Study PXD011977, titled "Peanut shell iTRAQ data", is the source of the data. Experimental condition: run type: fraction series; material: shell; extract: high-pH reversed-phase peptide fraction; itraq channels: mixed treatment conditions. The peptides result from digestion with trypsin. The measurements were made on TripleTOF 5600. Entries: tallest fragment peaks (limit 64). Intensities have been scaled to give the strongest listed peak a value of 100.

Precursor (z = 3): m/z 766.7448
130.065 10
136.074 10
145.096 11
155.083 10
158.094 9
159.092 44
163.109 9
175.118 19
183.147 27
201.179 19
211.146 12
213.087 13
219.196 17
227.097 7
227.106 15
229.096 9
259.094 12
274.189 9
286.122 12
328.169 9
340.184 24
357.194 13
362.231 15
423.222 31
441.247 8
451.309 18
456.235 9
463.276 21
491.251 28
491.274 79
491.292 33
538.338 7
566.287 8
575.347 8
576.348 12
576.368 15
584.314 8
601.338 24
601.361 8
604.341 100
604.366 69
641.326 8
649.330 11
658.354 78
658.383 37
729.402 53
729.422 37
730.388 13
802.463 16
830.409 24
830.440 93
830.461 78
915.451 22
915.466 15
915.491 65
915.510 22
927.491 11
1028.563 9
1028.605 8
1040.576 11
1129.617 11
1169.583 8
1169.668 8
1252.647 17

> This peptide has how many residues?
Number of residues: 18.

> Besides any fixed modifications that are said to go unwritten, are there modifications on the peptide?
Yes, list an iTRAQ 8-plex tag on the N-terminus.

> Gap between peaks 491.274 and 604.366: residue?
The gap equals 113.092 and corresponds to leucine or isoleucine (L/I), which has a residue mass of 113.084.

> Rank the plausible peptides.
[+304.2054]-GEIPEPIETLWAGPMVVR
Est. probability: 0.99
Alternatives: none

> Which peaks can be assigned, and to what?
b2 491.274; b5 830.461; b3 604.366; y8 915.491; y7 729.402; imm(W) 159.092; y6 658.383; y5 601.338; EIP internal 340.184; a2 463.276; y1 175.118; b9-H2O 1252.647; a5 802.463; a3 576.368; b1 362.231; GPM internal 286.122; b7 1040.576; y10 1129.617; b6 927.491; PMV internal 328.169; y2 274.189; y9 1028.563; y1-NH3 158.094; y5-NH3 584.314

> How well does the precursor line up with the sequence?
By calculation the m/z is 766.7538, which means an error of -11.8 ppm.

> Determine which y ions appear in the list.
y1, y2, y5, y6, y7, y8, y9 and y10.

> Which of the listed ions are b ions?
b1, b2, b3, b5, b6 and b7.

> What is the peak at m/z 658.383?
m/z 658.383 represents y6, namely the last 6 residues (GPMVVR), charge 1+.